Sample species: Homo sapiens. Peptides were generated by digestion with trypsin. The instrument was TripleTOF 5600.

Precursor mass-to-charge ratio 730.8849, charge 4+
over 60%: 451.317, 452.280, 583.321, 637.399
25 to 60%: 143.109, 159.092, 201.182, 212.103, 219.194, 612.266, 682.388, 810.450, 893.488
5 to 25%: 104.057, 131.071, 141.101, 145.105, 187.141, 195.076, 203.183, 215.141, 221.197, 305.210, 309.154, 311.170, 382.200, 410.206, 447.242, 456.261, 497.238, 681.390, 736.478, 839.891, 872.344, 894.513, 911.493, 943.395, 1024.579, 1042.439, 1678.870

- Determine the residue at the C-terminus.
  K (lysine).

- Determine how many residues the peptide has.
  20 residues long.

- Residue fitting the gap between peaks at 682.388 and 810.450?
  A gap of 128.062 fits glutamine (Q), residue mass 128.059.

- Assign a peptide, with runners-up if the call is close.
  [iTRAQ8plex]-FMVQTIFAPPNTSDMEAVWK[iTRAQ8plex] - confident, 99%

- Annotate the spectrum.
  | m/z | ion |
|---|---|
| 451.32 | y1 |
| 637.40 | y2 |
| 452.28 | b1 |
| 583.32 | b2 |
| 682.39 | b3 |
| 810.45 | b4 |
| 911.49 | b5 |
| 1024.58 | b6 |
| 893.49 | b5-H2O |
| 212.10 | internal-PN |
| 215.14 | internal-TI |
| 309.15 | internal-PPN |
| 410.21 | internal-PPNT |
| 497.24 | internal-PPNTS |
| 612.27 | internal-PPNTSD |
| 159.09 | immonium W |
| 305.21 | cleaved tag |

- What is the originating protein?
  Vesicle-associated membrane protein-associated protein A (VAPA, Q9P0L0), residues 95 to 114.

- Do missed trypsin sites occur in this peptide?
  Missed cleavages: none.

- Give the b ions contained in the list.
  b1, b2, b3, b4, b5 and b6.

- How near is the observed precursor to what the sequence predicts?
  Theoretical m/z = 730.8854, thus error = -0.7 ppm.